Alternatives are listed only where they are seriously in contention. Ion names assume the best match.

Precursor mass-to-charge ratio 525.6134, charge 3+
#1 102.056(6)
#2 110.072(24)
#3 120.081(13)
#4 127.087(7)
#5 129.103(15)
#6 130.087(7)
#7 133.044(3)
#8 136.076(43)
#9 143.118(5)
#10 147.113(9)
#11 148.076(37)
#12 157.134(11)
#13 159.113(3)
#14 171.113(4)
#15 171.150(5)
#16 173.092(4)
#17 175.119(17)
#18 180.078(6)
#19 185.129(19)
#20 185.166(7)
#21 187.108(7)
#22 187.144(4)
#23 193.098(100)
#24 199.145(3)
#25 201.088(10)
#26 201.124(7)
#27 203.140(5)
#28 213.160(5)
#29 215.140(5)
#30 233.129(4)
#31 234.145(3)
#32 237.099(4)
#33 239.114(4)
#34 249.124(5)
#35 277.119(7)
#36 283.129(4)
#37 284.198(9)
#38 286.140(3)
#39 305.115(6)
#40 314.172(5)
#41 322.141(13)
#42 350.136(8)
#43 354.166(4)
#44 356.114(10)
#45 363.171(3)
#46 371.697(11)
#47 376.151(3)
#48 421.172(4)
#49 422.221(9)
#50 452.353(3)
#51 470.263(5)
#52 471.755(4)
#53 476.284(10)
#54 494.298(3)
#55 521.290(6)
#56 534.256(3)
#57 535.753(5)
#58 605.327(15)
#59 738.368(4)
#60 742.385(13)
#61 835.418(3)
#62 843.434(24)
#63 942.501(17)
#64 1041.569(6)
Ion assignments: 102.056: immonium E | 110.072: immonium H | 136.076: immonium Y | 157.134: internal AL-28 | 171.150: internal VV-28 | 173.092: internal EA-28 | 175.119: y1 | 185.129: internal AL | 185.166: internal LV-28 | 187.144: internal TI-28 | 193.098: a1 | 199.145: internal VV | 201.088: internal EA | 201.124: internal VT | 213.160: internal LV | 215.140: internal TI | 239.114: internal TH | 284.198: internal ALV | 314.172: internal EAL | 322.141: a2 | 350.136: b2 | 371.697: y6(2+) | 421.172: b3 | 422.221: y7(2+) | 471.755: y8(2+) | 476.284: y4 | 521.290: y9(2+) | 534.256: b4 | 605.327: y5 | 742.385: y6 | 843.434: y7 | 942.501: y8 | 1041.569: y9
Proposed peptide: [Carbamidomethyl]-YEALVVTHESTIR - moderate, 65%; alternatively YE[Carbamidomethyl]ALVVTHESTIR - very low, 10%
Localization is not certain.

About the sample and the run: Sample origin: Equus caballus. Sample details: material: synovial fluid; extract: ProteoMiner depleted. The protease used was trypsin. Spectrometer: Q Exactive.